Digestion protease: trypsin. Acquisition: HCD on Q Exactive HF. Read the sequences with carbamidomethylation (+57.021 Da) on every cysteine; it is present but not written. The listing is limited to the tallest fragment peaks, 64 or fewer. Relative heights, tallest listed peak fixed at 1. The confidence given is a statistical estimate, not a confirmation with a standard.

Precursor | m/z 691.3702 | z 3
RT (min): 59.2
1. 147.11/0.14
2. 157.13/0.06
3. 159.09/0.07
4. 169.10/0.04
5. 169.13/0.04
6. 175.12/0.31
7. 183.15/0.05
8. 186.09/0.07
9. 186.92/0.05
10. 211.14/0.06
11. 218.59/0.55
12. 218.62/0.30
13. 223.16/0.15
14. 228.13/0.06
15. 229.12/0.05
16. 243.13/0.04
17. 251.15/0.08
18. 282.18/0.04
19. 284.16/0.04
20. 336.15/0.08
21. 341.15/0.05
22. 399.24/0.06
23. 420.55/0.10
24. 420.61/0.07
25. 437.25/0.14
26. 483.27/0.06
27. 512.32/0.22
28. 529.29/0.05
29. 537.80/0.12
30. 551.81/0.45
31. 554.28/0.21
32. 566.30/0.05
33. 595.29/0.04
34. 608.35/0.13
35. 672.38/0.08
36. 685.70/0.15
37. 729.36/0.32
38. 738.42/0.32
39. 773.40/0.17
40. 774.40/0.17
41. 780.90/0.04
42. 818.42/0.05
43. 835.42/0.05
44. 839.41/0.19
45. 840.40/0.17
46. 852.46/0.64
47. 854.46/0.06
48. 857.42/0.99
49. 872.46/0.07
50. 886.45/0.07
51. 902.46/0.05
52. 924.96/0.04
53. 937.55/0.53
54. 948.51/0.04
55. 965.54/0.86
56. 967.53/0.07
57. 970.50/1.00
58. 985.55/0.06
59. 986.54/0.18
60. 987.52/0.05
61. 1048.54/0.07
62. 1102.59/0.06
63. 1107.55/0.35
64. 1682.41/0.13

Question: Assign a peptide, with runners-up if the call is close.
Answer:
1. RIELPENLHIQYEYVR (0.99)

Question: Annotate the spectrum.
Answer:
* 175.12 = y1
* 437.25 = y3
* 566.30 = y4
* 729.36 = y5
* 857.42 = y6
* 970.50 = y7
* 1107.55 = y8
* 554.28 = y8^2
* 780.90 = y12^2
* 399.24 = b3
* 512.32 = b4
* 738.42 = b6
* 852.46 = b7
* 965.54 = b8
* 483.27 = b8^2
* 1102.59 = b9
* 551.81 = b9^2
* 608.35 = b10^2
* 672.38 = b11^2
* 818.42 = b13^2
* 839.41 = y6-H2O
* 840.40 = y6-NH3
* 835.42 = b7-NH3
* 948.51 = b8-NH3
* 937.55 = a8
* 685.70 = p-NH3^3
* 183.15 = internal LP-CO
* 211.14 = internal LP
* 223.16 = internal LH-CO
* 228.13 = internal NL
* 243.13 = internal IE
* 251.15 = internal LH
* 341.15 = internal PEN

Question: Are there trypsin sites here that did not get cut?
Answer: 1, located after R1.